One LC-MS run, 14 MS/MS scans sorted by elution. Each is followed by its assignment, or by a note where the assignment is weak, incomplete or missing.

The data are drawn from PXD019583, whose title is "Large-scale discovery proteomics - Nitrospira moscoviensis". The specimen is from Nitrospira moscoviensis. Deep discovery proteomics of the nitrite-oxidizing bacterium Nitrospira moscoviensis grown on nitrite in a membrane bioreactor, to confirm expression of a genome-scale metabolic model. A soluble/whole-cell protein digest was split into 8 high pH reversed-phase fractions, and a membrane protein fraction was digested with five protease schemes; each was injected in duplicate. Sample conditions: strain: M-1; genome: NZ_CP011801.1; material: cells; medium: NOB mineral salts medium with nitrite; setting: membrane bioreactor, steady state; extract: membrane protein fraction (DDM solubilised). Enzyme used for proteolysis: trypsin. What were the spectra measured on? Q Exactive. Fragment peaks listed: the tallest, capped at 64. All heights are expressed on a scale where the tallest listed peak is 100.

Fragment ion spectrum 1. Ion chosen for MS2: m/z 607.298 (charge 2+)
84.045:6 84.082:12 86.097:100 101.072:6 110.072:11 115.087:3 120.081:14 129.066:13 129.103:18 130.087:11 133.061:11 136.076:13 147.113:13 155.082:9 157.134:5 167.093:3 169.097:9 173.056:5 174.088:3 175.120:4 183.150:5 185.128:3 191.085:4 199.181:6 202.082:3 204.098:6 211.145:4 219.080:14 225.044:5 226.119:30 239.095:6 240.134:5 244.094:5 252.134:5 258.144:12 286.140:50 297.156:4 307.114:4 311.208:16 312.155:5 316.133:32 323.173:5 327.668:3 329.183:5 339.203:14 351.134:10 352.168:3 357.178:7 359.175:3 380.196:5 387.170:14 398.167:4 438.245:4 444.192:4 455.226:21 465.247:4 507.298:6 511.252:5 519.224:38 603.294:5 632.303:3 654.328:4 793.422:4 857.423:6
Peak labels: 133.061 y2, 204.098 y3, 351.134 y4, 519.224 y6, 632.303 y7, 857.423 y10, 173.056 b2, 286.140 b3, 357.178 b4, 511.252 b6, 455.226 y6-CH4SO, 793.422 y10-CH4SO, 258.144 a3, 329.183 a4, 226.119 internal APG, 297.156 internal APGA, 316.133 internal PAM(+15.99), 339.203 internal LAPG, 387.170 internal PAM(+15.99)A, 444.192 internal PAM(+15.99)AG, 507.298 internal PGAIPA, 86.097 immonium L/I
Proposed peptides:
  GDLAPGAIPAM(+15.99)AGG [very strong]
Neutral mass: 1212.581 Da
Specificity: one end was not made by the enzyme

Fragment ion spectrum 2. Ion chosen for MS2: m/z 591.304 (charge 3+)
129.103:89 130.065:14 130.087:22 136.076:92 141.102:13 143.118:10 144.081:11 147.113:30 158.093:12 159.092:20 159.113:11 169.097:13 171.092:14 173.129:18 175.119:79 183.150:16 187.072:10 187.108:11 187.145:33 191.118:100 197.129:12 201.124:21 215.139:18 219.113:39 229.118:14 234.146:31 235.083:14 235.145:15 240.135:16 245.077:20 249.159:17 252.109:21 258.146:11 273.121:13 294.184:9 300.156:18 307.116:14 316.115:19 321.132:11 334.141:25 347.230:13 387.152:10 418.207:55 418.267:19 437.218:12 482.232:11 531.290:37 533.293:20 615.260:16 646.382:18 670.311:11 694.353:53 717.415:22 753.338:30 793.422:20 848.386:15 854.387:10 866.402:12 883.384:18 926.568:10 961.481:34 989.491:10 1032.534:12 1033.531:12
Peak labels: 175.119 y1, 418.207 y4, 531.290 y5, 694.353 y6, 793.422 y7, 252.109 b2, 866.402 b8, 158.093 y1-NH3, 273.121 y2-NH3, 235.083 b2-NH3, 848.386 b8-H2O, 961.481 b9-H2O, 136.076 immonium Y
Proposed peptides:
  NHPTIN(+0.98)TSLVYIGADR [moderate]
Neutral mass: 1770.890 Da

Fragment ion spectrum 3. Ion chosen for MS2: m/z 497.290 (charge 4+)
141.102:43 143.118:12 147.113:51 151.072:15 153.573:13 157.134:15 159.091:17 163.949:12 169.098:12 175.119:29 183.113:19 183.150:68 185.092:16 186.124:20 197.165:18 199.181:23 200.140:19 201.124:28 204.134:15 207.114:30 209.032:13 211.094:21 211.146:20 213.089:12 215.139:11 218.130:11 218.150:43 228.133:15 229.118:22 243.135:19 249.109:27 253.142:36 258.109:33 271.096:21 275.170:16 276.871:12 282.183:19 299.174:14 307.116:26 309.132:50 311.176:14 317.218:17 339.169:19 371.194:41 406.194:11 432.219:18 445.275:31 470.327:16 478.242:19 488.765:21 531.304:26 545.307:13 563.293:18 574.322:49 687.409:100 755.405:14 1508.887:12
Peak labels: 147.113 y1, 218.150 y2, 317.218 y3, 445.275 y4, 574.322 y5, 687.409 y6, 186.124 b1, 432.219 b7++, 488.765 b8++, 545.307 b9++, 200.140 y2-H2O, 201.124 y2-NH3, 282.183 b2-NH3, 141.102 b2-H2O++, 228.133 b4-H2O++, 299.174 internal QVA, 371.194 internal LEQ
Proposed peptides:
  (+57.02)-KISSM(+15.99)KDLLPILEQVAK [weak]
  K(+57.02)ISSM(+15.99)KDLLPILEQVAK [very weak]
The doubt is over which residue is modified.
Neutral mass: 1985.131 Da

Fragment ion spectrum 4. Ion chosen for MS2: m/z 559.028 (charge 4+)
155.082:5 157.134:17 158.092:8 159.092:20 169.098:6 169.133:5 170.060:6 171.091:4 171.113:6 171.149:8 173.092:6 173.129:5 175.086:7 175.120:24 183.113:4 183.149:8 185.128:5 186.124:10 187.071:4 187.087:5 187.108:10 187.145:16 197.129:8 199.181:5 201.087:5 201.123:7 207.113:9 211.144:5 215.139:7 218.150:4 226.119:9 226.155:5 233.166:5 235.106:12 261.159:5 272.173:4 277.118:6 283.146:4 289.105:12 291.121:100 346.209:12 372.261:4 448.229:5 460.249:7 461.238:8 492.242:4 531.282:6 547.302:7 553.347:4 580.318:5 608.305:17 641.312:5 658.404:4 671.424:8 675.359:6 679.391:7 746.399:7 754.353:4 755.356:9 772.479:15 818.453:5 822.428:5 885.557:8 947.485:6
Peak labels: 218.150 y2, 346.209 y4, 461.238 y5, 608.305 y6, 822.428 y8, 460.249 b3, 531.282 b4, 947.485 b8, 201.123 y2-NH3
Proposed peptides:
  K(+57.02)HHAPYGVFEGMTIFDAGAK [very weak]
Neutral mass: 2232.083 Da

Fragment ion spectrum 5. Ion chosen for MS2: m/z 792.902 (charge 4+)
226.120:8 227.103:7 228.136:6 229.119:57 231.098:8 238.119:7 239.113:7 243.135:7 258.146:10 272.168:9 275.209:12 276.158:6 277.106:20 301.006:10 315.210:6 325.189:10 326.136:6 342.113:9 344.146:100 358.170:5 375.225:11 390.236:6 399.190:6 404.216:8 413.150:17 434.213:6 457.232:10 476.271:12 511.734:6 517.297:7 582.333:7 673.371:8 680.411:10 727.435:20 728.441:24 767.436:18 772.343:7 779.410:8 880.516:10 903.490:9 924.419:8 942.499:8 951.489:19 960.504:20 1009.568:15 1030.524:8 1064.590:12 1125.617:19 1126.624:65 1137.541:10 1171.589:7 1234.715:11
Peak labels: 275.209 y2, 390.236 y3, 951.489 y8, 924.419 y16++, 680.411 b6, 767.436 b7, 880.516 b8, 1009.568 b9, 375.225 b7-H2O++
Proposed peptides:
  IAREPISLETPIGEEEDSHLGDFIEDKK via the M+1 peak [strong]
Neutral mass: 3167.579 Da (M+1 peak)

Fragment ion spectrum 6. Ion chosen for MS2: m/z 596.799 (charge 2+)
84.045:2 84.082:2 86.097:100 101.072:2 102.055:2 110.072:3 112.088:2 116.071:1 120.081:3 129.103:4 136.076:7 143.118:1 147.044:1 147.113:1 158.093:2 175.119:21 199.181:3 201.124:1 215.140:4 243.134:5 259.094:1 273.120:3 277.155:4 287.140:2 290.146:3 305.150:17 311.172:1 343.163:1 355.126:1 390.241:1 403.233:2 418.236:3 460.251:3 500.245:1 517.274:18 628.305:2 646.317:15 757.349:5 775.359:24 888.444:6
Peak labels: 175.119 y1, 290.146 y2, 403.233 y3, 460.251 y4, 517.274 y5, 646.317 y6, 775.359 y7, 888.444 y8, 305.150 b2, 418.236 b3, 158.093 y1-NH3, 273.120 y2-NH3, 500.245 y5-NH3, 628.305 y6-H2O, 757.349 y7-H2O, 287.140 b2-H2O, 277.155 a2, 390.241 a3, 215.140 internal IE-CO, 243.134 internal IE, 259.094 internal EE, 343.163 internal GGID, 84.045 immonium E-H2O, 86.097 immonium L/I, 102.055 immonium E, 112.088 immonium R-NH3, 136.076 immonium Y
Proposed peptides:
  (+27.99)-YLIEEGGIDR [strong]
Neutral mass: 1191.583 Da

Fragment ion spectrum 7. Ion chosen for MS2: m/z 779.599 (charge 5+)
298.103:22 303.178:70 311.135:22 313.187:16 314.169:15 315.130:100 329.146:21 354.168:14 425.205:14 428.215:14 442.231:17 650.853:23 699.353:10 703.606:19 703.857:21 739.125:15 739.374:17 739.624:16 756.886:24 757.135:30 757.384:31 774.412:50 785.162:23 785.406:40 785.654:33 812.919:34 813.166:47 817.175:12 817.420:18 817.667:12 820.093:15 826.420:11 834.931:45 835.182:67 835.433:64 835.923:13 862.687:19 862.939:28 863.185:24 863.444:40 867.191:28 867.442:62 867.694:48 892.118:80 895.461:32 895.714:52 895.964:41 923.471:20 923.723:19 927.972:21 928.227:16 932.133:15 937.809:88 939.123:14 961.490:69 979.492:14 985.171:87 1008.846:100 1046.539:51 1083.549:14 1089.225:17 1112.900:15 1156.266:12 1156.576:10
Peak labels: 303.178 y2, 774.412 y7, 650.853 y12++, 820.093 y24+++, 892.118 y26+++, 937.809 y27+++, 961.490 y28+++, 985.171 y29+++, 1008.846 y30+++, 1046.539 y31+++, 1089.225 y32+++, 1112.900 y33+++, 315.130 b3, 428.215 b4, 757.384 y7-NH3, 699.353 y13-H2O++, 298.103 b3-NH3, 311.135 internal EAQ-H2O, 313.187 internal AQL, 314.169 internal AEL, 329.146 internal EAQ, 442.231 internal LEAQ
Proposed peptides:
  NAELEAQLAAAHSEASGLLTASGERDRLAADLSAAEQR via the M+1 peak [strong]
Neutral mass: 3892.959 Da (M+1 peak)

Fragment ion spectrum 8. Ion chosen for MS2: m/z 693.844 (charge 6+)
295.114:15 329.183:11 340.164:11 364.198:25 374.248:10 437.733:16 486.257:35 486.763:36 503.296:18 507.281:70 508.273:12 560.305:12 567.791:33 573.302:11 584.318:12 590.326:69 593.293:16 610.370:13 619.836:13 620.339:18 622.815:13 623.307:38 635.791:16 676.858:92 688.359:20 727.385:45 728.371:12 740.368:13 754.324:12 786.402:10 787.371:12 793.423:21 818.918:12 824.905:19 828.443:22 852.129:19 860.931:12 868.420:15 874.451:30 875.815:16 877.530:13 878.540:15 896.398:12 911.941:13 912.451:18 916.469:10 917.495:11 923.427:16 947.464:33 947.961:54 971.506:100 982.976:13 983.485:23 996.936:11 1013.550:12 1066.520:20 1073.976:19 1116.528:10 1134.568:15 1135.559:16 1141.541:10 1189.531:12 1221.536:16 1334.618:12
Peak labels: 503.296 y4, 590.326 y5, 727.385 y6, 364.198 y6++, 874.451 y7, 437.733 y7++, 971.506 y8, 486.257 y8++, 1134.568 y9, 567.791 y9++, 688.359 y11++, 374.248 b3, 573.302 y5-NH3, 622.815 y10-H2O++, 623.307 y10-NH3++, 793.423 y13-H2O++, 916.469 b9-H2O, 787.371 b14-NH3++, 329.183 internal SLQ, 486.763 y8++ 13C
Proposed peptides:
  LLFM(+15.99)GGEIGQGREWAHDHSVEWDLLQYPFHSSLQR via the M+3 peak [weak]
Neutral mass: 4157.020 Da (M+3 peak)

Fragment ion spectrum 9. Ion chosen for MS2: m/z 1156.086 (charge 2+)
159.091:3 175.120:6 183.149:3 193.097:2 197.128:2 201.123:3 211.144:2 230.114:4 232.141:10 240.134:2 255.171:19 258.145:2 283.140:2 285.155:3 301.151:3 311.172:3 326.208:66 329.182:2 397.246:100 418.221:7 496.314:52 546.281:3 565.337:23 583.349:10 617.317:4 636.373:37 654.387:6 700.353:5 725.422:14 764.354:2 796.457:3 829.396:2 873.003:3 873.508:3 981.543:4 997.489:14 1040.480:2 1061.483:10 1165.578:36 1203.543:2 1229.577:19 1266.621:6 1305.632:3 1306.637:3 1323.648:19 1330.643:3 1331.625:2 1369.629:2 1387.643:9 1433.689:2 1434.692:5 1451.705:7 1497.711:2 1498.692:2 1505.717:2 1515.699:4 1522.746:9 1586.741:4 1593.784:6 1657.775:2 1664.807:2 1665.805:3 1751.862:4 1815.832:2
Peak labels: 175.120 y1, 232.141 y2, 418.221 y3, 546.281 y4, 617.317 y5, 764.354 y6, 1061.483 y9, 1229.577 y11, 1387.643 y13, 1515.699 y14, 1586.741 y15, 1657.775 y16, 829.396 y16++, 1815.832 y18, 255.171 b2, 326.208 b3, 397.246 b4, 496.314 b5, 583.349 b6, 654.387 b7, 725.422 b8, 796.457 b9, 981.543 b11, 700.353 y6-CH4SO, 997.489 y9-CH4SO, 1165.578 y11-CH4SO, 1266.621 y12-CH4SO, 1323.648 y13-CH4SO, 1369.629 y13-H2O, 1451.705 y14-CH4SO, 1497.711 y14-H2O, 1498.692 y14-NH3, 1522.746 y15-CH4SO, 1593.784 y16-CH4SO, 1751.862 y18-CH4SO, 565.337 b6-H2O, 636.373 b7-H2O, 230.114 internal SAA, 240.134 internal APA, 258.145 internal AVS, 301.151 internal SAAA, 329.182 internal AAVS, 159.091 immonium W
Proposed peptides:
  (+27.99)-IIAAVSAAAQGTPAPAEM(+15.99)AQWGR [strong]
Neutral mass: 2310.157 Da

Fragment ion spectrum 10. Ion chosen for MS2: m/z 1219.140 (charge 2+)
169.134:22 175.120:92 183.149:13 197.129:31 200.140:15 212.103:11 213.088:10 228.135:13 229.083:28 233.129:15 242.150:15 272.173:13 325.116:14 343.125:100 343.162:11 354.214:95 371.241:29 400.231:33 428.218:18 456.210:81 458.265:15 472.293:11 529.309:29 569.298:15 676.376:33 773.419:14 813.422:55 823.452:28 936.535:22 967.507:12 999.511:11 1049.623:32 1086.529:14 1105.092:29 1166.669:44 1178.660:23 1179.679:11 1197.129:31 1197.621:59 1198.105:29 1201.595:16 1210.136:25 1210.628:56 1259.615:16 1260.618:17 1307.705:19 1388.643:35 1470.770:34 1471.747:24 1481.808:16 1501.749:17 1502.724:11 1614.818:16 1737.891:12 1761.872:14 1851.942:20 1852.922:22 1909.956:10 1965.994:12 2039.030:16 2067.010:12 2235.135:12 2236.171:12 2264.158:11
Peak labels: 175.120 y1, 371.241 y3, 472.293 y4, 529.309 y5, 676.376 y6, 823.452 y7, 936.535 y8, 1049.623 y9, 1178.660 y10, 1307.705 y11, 1470.770 y12, 1105.092 y18++, 229.083 b2, 343.125 b3, 456.210 b4, 569.298 b5, 967.507 b8, 1259.615 b10, 1388.643 b11, 1501.749 b12, 1614.818 b13, 1761.872 b14, 1965.994 b16, 2067.010 b17, 354.214 y3-NH3, 1737.891 y14-NH3, 1851.942 y15-NH3, 325.116 b3-H2O, 428.218 a4, 2039.030 a17, 1210.136 precursor-H2O++, 1210.628 precursor-NH3++, 169.134 internal PV-CO, 197.129 internal PV, 200.140 internal NL-CO, 228.135 internal NL, 1260.618 b10 13C
Proposed peptides:
  (+27.99)-AENLLNQRYEEILFFGTPVR [strong]
Neutral mass: 2436.265 Da

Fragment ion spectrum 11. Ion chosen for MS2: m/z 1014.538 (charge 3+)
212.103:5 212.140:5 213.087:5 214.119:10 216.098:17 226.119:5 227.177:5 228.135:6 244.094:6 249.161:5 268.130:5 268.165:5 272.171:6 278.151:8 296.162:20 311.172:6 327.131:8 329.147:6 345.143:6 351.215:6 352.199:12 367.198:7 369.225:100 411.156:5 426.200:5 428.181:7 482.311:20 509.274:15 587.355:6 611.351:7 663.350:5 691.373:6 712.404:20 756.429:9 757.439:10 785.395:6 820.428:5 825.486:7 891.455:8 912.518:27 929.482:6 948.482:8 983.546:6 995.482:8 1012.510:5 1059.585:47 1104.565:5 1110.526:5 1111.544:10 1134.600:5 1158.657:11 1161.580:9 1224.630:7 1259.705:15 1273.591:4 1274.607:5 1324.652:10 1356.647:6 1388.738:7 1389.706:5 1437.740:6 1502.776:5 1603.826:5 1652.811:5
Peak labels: 272.171 y2, 369.225 y3, 482.311 y4, 611.351 y5, 712.404 y6, 825.486 y7, 912.518 y8, 1059.585 y9, 1158.657 y10, 1259.705 y11, 1388.738 y12, 1502.776 y13, 1603.826 y14, 214.119 b3, 311.172 b4, 509.274 b6, 663.350 b8, 1104.565 b12, 1161.580 b13, 1324.652 b14, 1437.740 b15, 1652.811 b17, 351.215 y3-H2O, 352.199 y3-NH3, 216.098 internal TN, 244.094 internal NE, 268.165 internal PGL, 278.151 internal PPT-H2O, 296.162 internal PPT, 327.131 internal TNE-H2O, 329.147 internal QEA, 345.143 internal TNE, 367.198 internal APPT
Proposed peptides:
  AAAPPTPGLQEAGYLTNETVFSLTELPPR via the M+1 peak [strong]
Neutral mass: 3040.592 Da (M+1 peak)

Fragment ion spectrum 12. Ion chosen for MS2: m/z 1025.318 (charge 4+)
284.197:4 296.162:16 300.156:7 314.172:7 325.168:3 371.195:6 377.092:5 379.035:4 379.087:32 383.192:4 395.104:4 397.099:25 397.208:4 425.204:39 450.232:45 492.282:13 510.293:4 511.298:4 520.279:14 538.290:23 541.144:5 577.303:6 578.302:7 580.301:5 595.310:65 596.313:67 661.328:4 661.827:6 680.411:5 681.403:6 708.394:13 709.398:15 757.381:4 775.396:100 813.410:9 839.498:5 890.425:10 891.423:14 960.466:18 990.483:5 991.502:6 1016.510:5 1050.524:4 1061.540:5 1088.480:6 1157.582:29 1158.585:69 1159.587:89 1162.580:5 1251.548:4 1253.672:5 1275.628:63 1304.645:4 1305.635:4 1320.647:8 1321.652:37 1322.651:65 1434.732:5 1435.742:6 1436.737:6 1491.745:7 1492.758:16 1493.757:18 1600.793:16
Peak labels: 1321.652 y12, 661.328 y12++, 1434.732 y13, 314.172 y6-NH3++, 371.195 y7-NH3++, 1304.645 y12-NH3, 661.827 y12++ 13C, 1322.651 y12 13C, 1435.742 y13 13C, 1436.737 y13 13C2
Proposed peptides:
  KLALEANVIAQEAQLGQLLSHLHANIASLYENLGQAQK via the M+1 peak [very weak]
Neutral mass: 4097.243 Da (M+1 peak)

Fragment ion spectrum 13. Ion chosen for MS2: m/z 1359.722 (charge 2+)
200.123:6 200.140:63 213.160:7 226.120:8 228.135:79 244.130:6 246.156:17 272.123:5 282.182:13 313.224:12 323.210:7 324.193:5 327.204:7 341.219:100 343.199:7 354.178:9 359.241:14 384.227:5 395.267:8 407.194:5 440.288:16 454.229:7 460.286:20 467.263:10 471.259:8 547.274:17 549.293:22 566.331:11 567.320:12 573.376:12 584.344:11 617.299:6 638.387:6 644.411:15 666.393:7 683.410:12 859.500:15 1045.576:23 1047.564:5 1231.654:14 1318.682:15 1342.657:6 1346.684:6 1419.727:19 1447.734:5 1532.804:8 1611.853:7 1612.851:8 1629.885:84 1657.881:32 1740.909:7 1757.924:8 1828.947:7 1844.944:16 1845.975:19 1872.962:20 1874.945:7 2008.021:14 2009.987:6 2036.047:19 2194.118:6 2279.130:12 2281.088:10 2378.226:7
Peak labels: 246.156 y2, 359.241 y3, 460.286 y4, 573.376 y5, 644.411 y6, 859.500 y8, 1045.576 y9, 1231.654 y10, 1318.682 y11, 1419.727 y12, 1532.804 y13, 1629.885 y14, 1757.924 y15, 1872.962 y16, 2036.047 y17, 2279.130 y20, 2378.226 y21, 228.135 b2, 341.219 b3, 440.288 b4, 584.344 b6, 683.410 b7, 1611.853 y14-H2O, 1612.851 y14-NH3, 1740.909 y15-NH3, 323.210 b3-H2O, 324.193 b3-NH3, 566.331 b6-H2O, 567.320 b6-NH3, 666.393 b7-NH3, 200.140 a2, 313.224 a3, 213.160 internal IV, 226.120 internal QP, 244.130 internal VSG, 343.199 internal VSGV, 407.194 internal SGVY, 454.229 internal S(+27.99)QPI
Proposed peptides:
  NLIVSGVYS(+27.99)QPITSWWSQALTLAR [strong]
Neutral mass: 2717.429 Da

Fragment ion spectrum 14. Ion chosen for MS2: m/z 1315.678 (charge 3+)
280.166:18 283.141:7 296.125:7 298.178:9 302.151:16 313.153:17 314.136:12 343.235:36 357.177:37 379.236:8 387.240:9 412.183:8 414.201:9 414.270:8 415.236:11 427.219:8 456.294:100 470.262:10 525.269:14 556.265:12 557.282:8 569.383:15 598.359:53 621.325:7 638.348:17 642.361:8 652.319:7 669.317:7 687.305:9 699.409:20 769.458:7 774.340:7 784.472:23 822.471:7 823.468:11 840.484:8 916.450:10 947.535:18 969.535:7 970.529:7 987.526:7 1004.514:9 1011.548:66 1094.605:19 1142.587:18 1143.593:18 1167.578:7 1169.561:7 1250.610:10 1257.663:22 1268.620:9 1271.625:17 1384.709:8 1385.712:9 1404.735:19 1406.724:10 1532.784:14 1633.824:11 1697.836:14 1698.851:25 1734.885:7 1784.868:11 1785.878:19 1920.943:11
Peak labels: 456.294 y4, 569.383 y5, 784.472 y7, 947.535 y8, 1094.605 y9, 1257.663 y10, 1404.735 y11, 1532.784 y12, 1633.824 y13, 1734.885 y14, 1920.943 y16, 556.265 b6, 1004.514 b10, 1167.578 b11, 1268.620 b12, 916.450 b9-NH3, 1250.610 b12-H2O, 302.151 internal PGF, 313.153 internal PNT, 414.201 internal NLGE, 415.236 internal PGFL, 642.361 internal PGFLIN
Proposed peptides:
  VPNTGSTYLAYTPGFLINLGETTQFYFYSQIPIAR via the M+2 peak [strong]
Neutral mass: 3944.012 Da (M+2 peak)